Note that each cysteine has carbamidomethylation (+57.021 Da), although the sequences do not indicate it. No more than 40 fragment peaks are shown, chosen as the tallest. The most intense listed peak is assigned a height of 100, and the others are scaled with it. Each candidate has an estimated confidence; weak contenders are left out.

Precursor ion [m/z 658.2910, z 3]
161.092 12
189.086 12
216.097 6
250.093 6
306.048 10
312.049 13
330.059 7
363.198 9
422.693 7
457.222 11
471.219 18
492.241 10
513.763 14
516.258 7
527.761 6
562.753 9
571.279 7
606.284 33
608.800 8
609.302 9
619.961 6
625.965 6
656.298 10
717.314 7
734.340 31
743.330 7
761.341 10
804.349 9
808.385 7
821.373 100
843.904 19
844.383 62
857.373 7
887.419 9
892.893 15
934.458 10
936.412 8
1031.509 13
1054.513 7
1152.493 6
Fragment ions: {"363.198": "y3 +STR", "492.241": "y4 +E", "606.284": "y5 +N", "734.340": "y6 +Q", "821.373": "y7 +S", "934.458": "y8 +L", "1031.509": "y9 +P", "516.258": "y9^2+", "857.373": "y14^2+", "892.893": "y15^2+ +A", "936.412": "y16^2+ +S", "189.086": "b2 +TS", "761.341": "b7", "1152.493": "b10 +T(ph)PL", "717.314": "y6-NH3", "804.349": "y7-NH3", "808.385": "y14-H3PO4^2+", "843.904": "y15-H3PO4^2+", "887.419": "y16-H3PO4^2+", "743.330": "b7-H2O", "844.383": "b8-H3PO4", "422.693": "b8-H3PO4^2+", "471.219": "b9-H3PO4^2+", "1054.513": "b10-H3PO4", "527.761": "b10-H3PO4^2+", "571.279": "b11-H3PO4^2+", "161.092": "a2", "216.097": "internal SQ"}
Peptide matches:
1. TSATREDT(ph)PLSQNESTR (0.95)
2. TSAT(ph)REDTPLSQNESTR (0.05)
Mods: phosphorylation on T8
Monoisotopic mass: 1971.8535 Da
Error: -1.2 ppm
Bond coverage: 11 of 16
Stretches of unproven order: T4-D7, S15-R17

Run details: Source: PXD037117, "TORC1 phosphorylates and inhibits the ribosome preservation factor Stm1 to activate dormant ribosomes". The study's record names Saccharomyces cerevisiae and Homo sapiens. The study asks how TORC1 controls dormant ribosomes held by the preservation factor Stm1 under rapamycin or nitrogen starvation, and whether TORC1 phosphorylates Stm1 on re-feeding; the mammalian ortholog SERBP1 is also studied. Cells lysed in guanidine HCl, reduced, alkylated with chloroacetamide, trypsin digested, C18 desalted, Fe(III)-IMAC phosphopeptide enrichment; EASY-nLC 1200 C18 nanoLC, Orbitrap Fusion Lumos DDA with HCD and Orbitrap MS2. Sample conditions: extract: phosphopeptides (Fe(III)-IMAC enrichment). Mass spectrometer used: Orbitrap Fusion Lumos.